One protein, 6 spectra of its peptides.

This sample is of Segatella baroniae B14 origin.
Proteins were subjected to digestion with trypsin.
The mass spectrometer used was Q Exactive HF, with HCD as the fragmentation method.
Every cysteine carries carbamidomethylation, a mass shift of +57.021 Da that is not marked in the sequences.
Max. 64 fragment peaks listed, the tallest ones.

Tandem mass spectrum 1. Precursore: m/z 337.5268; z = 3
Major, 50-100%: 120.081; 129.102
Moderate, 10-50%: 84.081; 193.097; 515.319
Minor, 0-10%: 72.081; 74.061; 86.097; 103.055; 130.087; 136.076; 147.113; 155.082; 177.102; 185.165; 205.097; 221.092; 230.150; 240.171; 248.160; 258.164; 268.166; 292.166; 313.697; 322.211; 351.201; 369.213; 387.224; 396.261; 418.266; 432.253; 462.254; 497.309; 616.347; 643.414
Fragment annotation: 147.113 [y1 +K], 74.061 [y1++], 248.160 [y2 +T], 418.266 [y4 +GI], 515.319 [y5 +P], 258.164 [y5++], 643.414 [y6 +K], 322.211 [y6++], 432.253 [y8++ +GY], 205.097 [b2 +FG], 129.102 [y1-H2O], 130.087 [y1-NH3], 230.150 [y2-H2O], 497.309 [y5-H2O], 313.697 [y6-NH3++], 177.102 [a2], 155.082 [int(PG)], 193.097 [int(GY-CO)], 221.092 [int(GY)], 268.166 [int(PGI)], 292.166 [int(YK)], 369.213 [int(PGIT)], 396.261 [int(KPGI)], 84.081 [imm. K-NH3], 86.097 [imm. L/I], 120.081 [imm. F], 136.076 [imm. Y]
Best hit: FGYKPGITK - almost certain

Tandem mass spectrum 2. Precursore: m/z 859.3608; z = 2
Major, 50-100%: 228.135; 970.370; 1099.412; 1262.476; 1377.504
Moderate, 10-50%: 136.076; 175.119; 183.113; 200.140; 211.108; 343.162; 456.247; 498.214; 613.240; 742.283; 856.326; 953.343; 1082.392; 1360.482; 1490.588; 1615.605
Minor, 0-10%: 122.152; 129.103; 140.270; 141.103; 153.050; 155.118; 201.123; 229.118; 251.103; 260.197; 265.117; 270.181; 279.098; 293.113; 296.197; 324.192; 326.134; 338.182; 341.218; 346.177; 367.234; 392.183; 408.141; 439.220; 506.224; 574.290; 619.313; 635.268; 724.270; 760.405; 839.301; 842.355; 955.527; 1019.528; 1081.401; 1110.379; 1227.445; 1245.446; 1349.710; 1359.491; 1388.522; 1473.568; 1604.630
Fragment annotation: 175.119 [y1 +R], 338.182 [y2 +Y], 498.214 [y3 +C], 613.240 [y4 +D], 742.283 [y5 +E], 856.326 [y6 +N], 970.370 [y7 +N], 1099.412 [y8 +E], 1262.476 [y9 +Y], 1377.504 [y10 +D], 1490.588 [y11 +L], 1604.630 [y12 +N], 228.135 [b2 +IN], 341.218 [b3 +L], 456.247 [b4 +D], 619.313 [b5 +Y], 724.270 [y5-H2O], 839.301 [y6-NH3], 953.343 [y7-NH3], 1081.401 [y8-H2O], 1082.392 [y8-NH3], 1245.446 [y9-NH3], 1359.491 [y10-H2O], 1360.482 [y10-NH3], 1473.568 [y11-NH3], 211.108 [b2-NH3], 324.192 [b3-NH3], 439.220 [b4-NH3], 200.140 [a2], 201.123 [int(LD-CO)], 229.118 [int(LD)], 251.103 [int(DY-CO)], 265.117 [int(YE-CO)], 279.098 [int(DY)], 293.113 [int(YE)], 343.162 [int(NLD)], 392.183 [int(LDY)], 408.141 [int(DYE)], 506.224 [int(NLDY)], 136.076 [imm. Y]
Best hit: INLDYENNEDCYR - almost certain

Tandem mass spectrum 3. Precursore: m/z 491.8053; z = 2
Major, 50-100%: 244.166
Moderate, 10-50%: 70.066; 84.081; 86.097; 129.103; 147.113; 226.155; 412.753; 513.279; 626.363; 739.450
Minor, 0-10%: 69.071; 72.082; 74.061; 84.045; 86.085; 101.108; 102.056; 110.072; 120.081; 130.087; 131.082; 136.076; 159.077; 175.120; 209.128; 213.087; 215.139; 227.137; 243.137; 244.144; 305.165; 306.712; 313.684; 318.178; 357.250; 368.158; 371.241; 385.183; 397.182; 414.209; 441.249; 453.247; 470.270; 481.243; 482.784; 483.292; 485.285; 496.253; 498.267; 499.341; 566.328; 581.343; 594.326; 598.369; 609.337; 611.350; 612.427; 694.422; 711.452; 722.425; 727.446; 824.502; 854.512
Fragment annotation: 147.113 [y1 +K], 244.166 [y2 +P], 357.250 [y3 +I], 854.512 [y9], 414.209 [b5], 513.279 [b6 +V], 626.363 [b7 +I], 313.684 [b7++], 739.450 [b8 +I], 129.103 [y1-H2O], 130.087 [y1-NH3], 226.155 [y2-H2O], 227.137 [y2-NH3], 397.182 [b5-NH3], 496.253 [b6-NH3], 609.337 [b7-NH3], 722.425 [b8-NH3], 101.108 [a1], 485.285 [a6], 598.369 [a7], 711.452 [a8], 483.292 [precursor-NH3++], 70.066 [imm. P], 72.082 [imm. V], 84.081 [imm. K-NH3], 86.097 [imm. L/I]
Best hit: KGGGNVIIPK - almost certain

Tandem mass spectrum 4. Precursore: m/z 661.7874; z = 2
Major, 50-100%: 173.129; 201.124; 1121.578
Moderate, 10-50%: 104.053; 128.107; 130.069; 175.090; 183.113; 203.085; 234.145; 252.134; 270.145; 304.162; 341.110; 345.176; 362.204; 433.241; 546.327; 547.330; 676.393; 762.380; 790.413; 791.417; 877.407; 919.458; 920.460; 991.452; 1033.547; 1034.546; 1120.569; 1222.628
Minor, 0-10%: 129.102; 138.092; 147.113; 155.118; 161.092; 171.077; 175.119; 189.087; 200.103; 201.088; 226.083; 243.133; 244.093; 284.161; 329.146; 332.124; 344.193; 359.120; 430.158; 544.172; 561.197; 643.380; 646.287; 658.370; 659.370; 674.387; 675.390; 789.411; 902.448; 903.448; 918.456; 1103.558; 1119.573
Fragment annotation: 175.119 [y1 +R], 304.162 [y2 +E], 762.380 [y6], 877.407 [y7 +D], 991.452 [y8 +N], 203.085 [b2 +MA], 332.124 [b3 +E], 561.197 [b5 +ND], 646.287 [y5-NH3], 544.172 [b5-NH3], 175.090 [a2], 104.053 [imm. M]
Best hit: MAENDVPFDER - almost certain

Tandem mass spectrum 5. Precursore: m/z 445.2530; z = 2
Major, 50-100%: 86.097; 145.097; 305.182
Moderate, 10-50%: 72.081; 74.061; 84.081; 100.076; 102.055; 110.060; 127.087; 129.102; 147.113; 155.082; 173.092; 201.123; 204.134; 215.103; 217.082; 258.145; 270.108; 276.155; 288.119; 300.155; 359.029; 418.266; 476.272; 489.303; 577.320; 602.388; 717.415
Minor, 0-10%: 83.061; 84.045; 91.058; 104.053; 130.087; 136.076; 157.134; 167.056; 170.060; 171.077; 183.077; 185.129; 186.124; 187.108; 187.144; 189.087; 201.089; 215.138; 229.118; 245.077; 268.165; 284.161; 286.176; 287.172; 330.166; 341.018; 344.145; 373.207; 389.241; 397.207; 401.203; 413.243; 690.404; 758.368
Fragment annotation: 147.113 [y1 +K], 204.134 [y2 +G], 305.182 [y3 +T], 418.266 [y4 +I], 489.303 [y5 +A], 602.388 [y6 +I], 717.415 [y7 +D], 173.092 [b2 +AT], 288.119 [b3 +D], 401.203 [b4 +I], 129.102 [y1-H2O], 130.087 [y1-NH3], 186.124 [y2-H2O], 187.108 [y2-NH3], 287.172 [y3-H2O], 201.123 [y4-NH3++], 155.082 [b2-H2O], 270.108 [b3-H2O], 145.097 [a2], 373.207 [a4], 157.134 [int(IA-CO)], 185.129 [int(IA)], 187.144 [int(IT-CO)], 189.087 [int(TD-CO)], 215.138 [int(IT)], 217.082 [int(TD)], 229.118 [int(DI)], 268.165 [int(AIT-H2O)], 286.176 [int(AIT)], 300.155 [int(DIA)], 330.166 [int(TDI)], 413.243 [int(DIAI)], 74.061 [imm. T], 84.081 [imm. K-NH3], 86.097 [imm. L/I]
Best hit: ATDIAITGK - almost certain

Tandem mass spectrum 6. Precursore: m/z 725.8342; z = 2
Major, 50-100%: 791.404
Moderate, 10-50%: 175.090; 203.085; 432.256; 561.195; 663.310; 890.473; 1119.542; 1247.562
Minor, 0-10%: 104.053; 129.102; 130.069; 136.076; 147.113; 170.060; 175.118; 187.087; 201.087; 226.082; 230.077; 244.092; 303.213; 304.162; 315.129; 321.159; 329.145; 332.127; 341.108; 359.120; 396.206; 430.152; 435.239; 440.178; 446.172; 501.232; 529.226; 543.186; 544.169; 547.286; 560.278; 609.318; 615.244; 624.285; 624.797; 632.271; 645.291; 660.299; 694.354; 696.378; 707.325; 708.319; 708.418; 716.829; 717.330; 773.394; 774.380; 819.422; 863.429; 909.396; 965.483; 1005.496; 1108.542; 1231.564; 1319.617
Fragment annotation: 147.113 [y1 +K], 303.213 [y2 +R], 432.256 [y3 +E], 547.286 [y4 +D], 694.354 [y5 +F], 791.404 [y6 +P], 396.206 [y6++], 890.473 [y7 +V], 1005.496 [y8 +D], 1119.542 [y9 +N], 560.278 [y9++], 624.797 [y10++ +E], 1319.617 [y11 +A], 203.085 [b2 +MA], 332.127 [b3 +E], 446.172 [b4 +N], 561.195 [b5 +D], 129.102 [y1-H2O], 773.394 [y6-H2O], 774.380 [y6-NH3], 1231.564 [y10-NH3], 543.186 [b5-H2O], 544.169 [b5-NH3], 175.090 [a2], 716.829 [precursor-H2O++], 201.087 [int(AE)], 226.082 [int(EN-H2O)], 230.077 [int(ND)], 244.092 [int(EN)], 315.129 [int(AEN)], 329.145 [int(NDV)], 341.108 [int(END-H2O)], 359.120 [int(END)], 104.053 [imm. M], 717.330 [precursor-H2O++ iso1]
Best hit: MAENDVPFDERK - almost certain

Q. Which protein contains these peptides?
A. Glycoside hydrolase, family 28 (PBR_0609, D8DZK3).

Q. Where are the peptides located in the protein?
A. KGGGNVIIPK (75-84), ATDIAITGK (141-149), FGYKPGITK (170-178), MAENDVPFDER (192-202), MAENDVPFDERK (192-203), INLDYENNEDCYR (380-392).

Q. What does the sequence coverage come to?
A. The protein has 856 residues and they cover 53 of them (6%).